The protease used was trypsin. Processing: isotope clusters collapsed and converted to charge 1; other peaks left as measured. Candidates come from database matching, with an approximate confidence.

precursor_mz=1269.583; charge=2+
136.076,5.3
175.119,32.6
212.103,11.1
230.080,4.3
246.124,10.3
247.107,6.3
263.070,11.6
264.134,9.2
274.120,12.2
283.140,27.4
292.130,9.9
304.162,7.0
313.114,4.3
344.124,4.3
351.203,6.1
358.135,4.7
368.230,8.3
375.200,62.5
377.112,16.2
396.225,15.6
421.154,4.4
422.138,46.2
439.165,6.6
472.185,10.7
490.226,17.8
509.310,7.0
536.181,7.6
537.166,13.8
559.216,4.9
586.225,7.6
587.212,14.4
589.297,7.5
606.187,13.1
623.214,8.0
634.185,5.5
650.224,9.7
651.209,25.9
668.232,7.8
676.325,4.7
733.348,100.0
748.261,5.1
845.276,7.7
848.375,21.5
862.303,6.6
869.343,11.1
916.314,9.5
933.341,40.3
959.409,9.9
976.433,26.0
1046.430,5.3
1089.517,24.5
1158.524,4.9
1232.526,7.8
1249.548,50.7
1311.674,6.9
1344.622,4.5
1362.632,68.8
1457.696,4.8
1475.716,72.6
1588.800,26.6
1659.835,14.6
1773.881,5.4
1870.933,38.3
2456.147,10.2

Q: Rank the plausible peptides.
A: QYM[+15.9949]DNPNAIILC[+57.0215]IQDGSVDAER
Match confidence: very high, 99%
Alternatives: none

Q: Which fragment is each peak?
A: 136.076 immonium Y, 175.119 y1, 212.103 NP internal, 263.070 M[+15.9949]D internal, 264.134 a2, 274.120 b2-18, 283.140 PNA internal, 292.130 b2, 304.162 y2, 375.200 y3, 377.112 M[+15.9949]DN internal, 396.225 PNAI internal, 421.154 b3-18, 422.138 b3-17, 439.165 b3, 490.226 y4, 509.310 PNAII internal, 536.181 b4-18, 537.166 b4-17, 589.297 y5, 650.224 b5-18, 651.209 b5-17, 668.232 b5, 676.325 y6, 733.348 y7, 748.261 b6-17, 848.375 y8, 862.303 b7-17, 933.341 b8-17, 959.409 y9-17, 976.433 y9, 1046.430 b9-17, 1089.517 y10, 1158.524 b10-18, 1232.526 y11-17, 1249.548 y11, 1344.622 y12-18, 1362.632 y12, 1457.696 y13-18, 1475.716 y13, 1588.800 y14, 1659.835 y15, 1773.881 y16, 1870.933 y17

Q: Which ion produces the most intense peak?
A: m/z 733.348 is labelled y7, which refers to the last 7 residues (GSVDAER), charge 1+.

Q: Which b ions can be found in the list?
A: b2, b3 and b5.